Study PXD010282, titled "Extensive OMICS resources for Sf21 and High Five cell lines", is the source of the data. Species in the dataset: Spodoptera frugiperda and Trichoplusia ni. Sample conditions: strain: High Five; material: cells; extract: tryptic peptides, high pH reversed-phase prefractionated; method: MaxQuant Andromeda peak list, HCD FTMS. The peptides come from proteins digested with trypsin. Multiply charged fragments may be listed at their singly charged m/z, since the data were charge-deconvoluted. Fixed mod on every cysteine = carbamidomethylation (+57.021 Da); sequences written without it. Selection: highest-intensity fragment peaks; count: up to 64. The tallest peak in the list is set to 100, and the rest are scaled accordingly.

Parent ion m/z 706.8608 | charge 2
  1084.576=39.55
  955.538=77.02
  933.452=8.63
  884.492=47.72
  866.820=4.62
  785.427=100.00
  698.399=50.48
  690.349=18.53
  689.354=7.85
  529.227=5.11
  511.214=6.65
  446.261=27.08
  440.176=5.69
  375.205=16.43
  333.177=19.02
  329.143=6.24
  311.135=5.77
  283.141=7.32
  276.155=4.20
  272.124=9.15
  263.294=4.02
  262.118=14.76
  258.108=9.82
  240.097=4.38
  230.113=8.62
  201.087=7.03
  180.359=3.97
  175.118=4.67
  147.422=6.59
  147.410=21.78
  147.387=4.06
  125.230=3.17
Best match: EGAAEAVSPQAVQR, almost certain, 99%
Elemental formula: C58H97N19O22 | Calculated mass: 1411.7056 Da | Source protein: Kinesin-like protein Klp98A (LOC113504789, A0A7E5WQL2) | Protein positions: 837-850 | Observed mass: 1411.707 Da
Explained peaks:
ion	m/z
y7	785.427
y9	955.538
y6	698.399
y8	884.492
y10	1084.576
b3	258.108
int. AAE	272.124
a3	230.113
int. AE	201.087
b6-18	511.214
b4	329.143
b4-18	311.135
b5-18	440.176
b6	529.227
y1	175.118
b3-18	240.097